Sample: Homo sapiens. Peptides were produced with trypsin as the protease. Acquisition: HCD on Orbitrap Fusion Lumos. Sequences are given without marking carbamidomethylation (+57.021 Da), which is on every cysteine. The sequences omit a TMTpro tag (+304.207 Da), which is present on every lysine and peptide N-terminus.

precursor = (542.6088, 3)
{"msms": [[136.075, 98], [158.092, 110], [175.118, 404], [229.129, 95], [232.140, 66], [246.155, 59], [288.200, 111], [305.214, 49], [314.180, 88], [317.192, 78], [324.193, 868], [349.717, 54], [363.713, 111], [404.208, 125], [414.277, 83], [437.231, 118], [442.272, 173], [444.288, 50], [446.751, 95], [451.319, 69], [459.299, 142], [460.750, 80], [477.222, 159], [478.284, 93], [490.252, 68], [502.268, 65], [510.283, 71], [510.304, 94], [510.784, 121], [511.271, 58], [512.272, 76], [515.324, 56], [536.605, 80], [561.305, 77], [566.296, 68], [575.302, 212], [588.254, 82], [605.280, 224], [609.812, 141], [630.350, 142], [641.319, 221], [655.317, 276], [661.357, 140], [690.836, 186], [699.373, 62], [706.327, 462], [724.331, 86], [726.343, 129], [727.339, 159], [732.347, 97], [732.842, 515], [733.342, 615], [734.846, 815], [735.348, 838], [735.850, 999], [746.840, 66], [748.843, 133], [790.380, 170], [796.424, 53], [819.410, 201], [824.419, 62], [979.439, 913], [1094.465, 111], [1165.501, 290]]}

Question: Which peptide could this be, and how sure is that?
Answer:
1. RADCLTQCAAR (confidence 99%)

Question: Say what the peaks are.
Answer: y1 175.118 | y2 246.155 | y3 317.192 | y4 477.222 | y5 605.280 | y6 706.327 | y7 819.410 | y8 979.439 | y9 1094.465 | y10 1165.501 | b3 2+ 324.193 | b4 2+ 404.208 | b5 2+ 460.750 | b6 2+ 511.271 | b7 2+ 575.302 | b8 2+ 655.317 | b9 2+ 690.836 | y1-NH3 158.092 | y2-NH3 229.129 | y5-NH3 588.254 | b2-NH3 515.324 | b3-NH3 630.350 | b4-NH3 790.380 | b6-H2O 2+ 502.268 | b7-H2O 2+ 566.296 | precursor-H2O 3+ 536.605 | intact tag 305.214